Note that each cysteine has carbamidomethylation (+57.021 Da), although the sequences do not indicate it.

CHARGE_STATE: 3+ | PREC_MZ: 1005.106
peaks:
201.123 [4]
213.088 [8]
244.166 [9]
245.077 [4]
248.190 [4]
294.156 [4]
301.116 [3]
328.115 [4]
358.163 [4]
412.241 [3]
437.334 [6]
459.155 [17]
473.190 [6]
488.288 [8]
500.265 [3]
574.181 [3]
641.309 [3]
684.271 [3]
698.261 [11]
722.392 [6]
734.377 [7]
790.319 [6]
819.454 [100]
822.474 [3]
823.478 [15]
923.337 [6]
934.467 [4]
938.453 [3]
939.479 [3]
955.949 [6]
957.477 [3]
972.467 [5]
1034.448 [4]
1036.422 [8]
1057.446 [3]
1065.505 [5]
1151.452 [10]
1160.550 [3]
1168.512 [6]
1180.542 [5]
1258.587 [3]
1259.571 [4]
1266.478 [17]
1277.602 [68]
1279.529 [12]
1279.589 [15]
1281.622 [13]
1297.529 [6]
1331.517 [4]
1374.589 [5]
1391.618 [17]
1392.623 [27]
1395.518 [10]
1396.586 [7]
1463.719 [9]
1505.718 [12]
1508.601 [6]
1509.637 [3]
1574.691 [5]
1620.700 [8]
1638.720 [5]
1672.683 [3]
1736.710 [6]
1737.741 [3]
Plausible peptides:
1) VGHM[+15.9949]S[+79.9663]SVELDDELLDPDMDPPHPFPK: 0.50
2) VGHM[+15.9949]SS[+79.9663]VELDDELLDPDMDPPHPFPK: 0.45
Species: Homo sapiens
Observed mass: 3012.296 Da
Assignments (first sequence): 213.088 [internal-DP], 244.166 [y2], 245.077 [internal-DE], 294.156 [b3], 328.115 [internal-DPD], 358.163 [internal-ELD], 459.155 [internal-DPDM], 473.190 [internal-ELDD], 488.288 [y4], 698.261 [b12²⁺], 722.392 [y6], 819.454 [y7], 923.337 [b8], 934.467 [y8], 938.453 [b9-H3PO4], 1036.422 [b9], 1065.505 [y9], 1151.452 [b10], 1168.512 [b11-H3PO4], 1180.542 [y10], 1259.571 [y11-H2O], 1266.478 [b11], 1277.602 [y11], 1297.529 [b12-H3PO4], 1331.517 [b12-CH4SO], 1392.623 [y12], 1395.518 [b12], 1505.718 [y13], 1508.601 [b13], 1638.720 [b15-H3PO4], 1736.710 [b15]

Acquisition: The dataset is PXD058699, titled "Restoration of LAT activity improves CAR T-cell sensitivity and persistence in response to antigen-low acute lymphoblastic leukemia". The biological source of the sample is Homo sapiens. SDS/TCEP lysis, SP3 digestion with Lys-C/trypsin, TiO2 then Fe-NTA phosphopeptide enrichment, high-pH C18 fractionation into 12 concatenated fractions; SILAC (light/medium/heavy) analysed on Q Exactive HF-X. The peptides result from digestion with trypsin. Data acquired on Q Exactive HF-X. These are deconvoluted peaks, so an ion of higher charge, the precursor included, can appear at its 1+ m/z.